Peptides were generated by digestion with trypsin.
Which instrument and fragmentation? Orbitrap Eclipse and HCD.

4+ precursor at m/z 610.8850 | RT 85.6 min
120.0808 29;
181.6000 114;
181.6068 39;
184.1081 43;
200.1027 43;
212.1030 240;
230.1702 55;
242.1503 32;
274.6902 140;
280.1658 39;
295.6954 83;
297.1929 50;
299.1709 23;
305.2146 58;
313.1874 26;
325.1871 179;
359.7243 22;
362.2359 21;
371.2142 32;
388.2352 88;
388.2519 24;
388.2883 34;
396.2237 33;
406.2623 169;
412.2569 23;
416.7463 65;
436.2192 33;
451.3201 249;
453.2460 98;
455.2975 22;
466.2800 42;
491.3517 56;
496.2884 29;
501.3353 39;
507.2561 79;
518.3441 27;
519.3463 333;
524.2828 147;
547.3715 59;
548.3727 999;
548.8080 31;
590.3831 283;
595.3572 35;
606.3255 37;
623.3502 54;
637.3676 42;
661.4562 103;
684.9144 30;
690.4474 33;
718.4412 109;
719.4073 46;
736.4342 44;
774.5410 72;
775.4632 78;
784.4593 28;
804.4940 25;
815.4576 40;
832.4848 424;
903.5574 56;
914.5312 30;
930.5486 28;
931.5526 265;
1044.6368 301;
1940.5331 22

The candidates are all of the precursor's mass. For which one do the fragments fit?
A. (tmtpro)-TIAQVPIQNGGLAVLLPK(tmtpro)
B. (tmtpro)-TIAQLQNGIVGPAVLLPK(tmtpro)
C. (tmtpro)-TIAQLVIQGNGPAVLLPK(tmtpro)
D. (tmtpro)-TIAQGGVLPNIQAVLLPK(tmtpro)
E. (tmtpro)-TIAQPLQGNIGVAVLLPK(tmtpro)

Candidate D, (tmtpro)-TIAQGGVLPNIQAVLLPK(tmtpro). b and y ion matches: 9 for A, 9 for B, 9 for C, 13 for D and 9 for E.

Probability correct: 0.99
What each peak is: 548.3727 [y2]; 832.4848 [b6]; 519.3463 [b2]; 1044.6368 [b8]; 590.3831 [b3]; 931.5526 [b7]; 451.3201 [y1]; 212.1030 [internal PN]; 325.1871 [internal LPN]; 406.2623 [b1]; 524.2828 [internal PNIQA]; 274.6902 [y2 2+]; 718.4412 [b4]; 661.4562 [y3]; 453.2460 [internal PNIQ]; 775.4632 [b5]; 774.5410 [y4]; 305.2146 [whole tag]; 491.3517 [a2]; 903.5574 [a7]; 623.3502 [internal PNIQAV]; 200.1027 [internal AQ]; 184.1081 [internal PN-CO]; 815.4576 [b6-NH3]; 501.3353 [b2-H2O]; 690.4474 [a4]; 242.1503 [internal IQ]; 914.5312 [b7-NH3]; 313.1874 [internal IAQ]; 804.4940 [a6]; 412.2569 [internal IQAV]; 299.1709 [internal QAV]